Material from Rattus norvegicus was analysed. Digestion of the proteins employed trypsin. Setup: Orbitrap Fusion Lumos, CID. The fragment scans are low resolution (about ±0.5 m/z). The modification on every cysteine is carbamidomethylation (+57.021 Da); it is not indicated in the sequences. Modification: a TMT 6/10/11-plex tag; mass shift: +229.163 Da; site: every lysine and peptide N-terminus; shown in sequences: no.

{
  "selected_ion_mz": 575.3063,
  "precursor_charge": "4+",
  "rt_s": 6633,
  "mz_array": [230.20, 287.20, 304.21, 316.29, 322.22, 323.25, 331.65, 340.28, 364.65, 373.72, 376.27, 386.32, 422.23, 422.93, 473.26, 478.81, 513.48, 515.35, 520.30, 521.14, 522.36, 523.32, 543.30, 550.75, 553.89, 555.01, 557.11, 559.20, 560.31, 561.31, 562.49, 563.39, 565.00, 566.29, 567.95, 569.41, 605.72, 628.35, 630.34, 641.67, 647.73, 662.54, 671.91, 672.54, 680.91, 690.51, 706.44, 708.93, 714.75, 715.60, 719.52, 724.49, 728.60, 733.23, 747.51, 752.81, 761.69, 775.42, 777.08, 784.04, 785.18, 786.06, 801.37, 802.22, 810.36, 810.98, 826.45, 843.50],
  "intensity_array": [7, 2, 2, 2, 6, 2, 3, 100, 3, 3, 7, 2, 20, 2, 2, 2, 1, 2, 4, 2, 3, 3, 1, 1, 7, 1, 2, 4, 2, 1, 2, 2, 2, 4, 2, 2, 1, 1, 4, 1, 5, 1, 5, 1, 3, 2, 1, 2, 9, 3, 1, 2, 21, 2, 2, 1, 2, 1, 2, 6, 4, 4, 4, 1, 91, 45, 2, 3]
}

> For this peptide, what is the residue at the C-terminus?
K (lysine).

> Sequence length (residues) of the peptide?
The peptide has 16 residues.

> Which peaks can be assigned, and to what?
y1 at 376.27, y3(2+) at 340.28, y12(2+) at 786.06, b5(2+) at 422.23, b9(2+) at 630.34, b10(2+) at 680.91, b13(2+) at 810.36, y11(2+) or b4 at 728.60

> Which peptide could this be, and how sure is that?
NLRDDISSETSGDFRK
Reliability: 99%